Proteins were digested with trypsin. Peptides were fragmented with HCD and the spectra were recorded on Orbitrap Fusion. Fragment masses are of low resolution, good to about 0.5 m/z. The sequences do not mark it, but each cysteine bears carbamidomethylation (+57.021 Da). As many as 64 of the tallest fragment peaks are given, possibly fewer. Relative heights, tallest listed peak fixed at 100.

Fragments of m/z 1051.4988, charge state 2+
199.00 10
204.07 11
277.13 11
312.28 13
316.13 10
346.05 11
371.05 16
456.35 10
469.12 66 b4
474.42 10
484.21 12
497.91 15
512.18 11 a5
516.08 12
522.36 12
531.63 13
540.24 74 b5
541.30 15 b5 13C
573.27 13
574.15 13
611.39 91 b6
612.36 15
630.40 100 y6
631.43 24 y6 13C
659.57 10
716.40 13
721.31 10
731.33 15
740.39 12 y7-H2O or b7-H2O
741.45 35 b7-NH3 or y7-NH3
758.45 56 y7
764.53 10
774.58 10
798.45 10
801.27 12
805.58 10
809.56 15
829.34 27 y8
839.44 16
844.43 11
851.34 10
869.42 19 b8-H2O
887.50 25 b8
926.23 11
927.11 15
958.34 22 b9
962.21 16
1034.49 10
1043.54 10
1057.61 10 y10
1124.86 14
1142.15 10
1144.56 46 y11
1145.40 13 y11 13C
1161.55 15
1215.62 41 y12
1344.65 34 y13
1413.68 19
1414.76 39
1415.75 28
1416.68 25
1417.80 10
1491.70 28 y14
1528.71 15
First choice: [-17.0265]-QLEDAAFEASDLAQPASDLK [secure, 99%]
Modifications: cyclisation to pyroglutamate on the N-terminus | Theoretical neutral mass: 2100.9851 Da | Mass error: -1.0 ppm | Explained intensity: 56% | Cleavages seen: 10 of 19 | Order not shown by the fragments: Q1-D4, D11-L12, P15-K20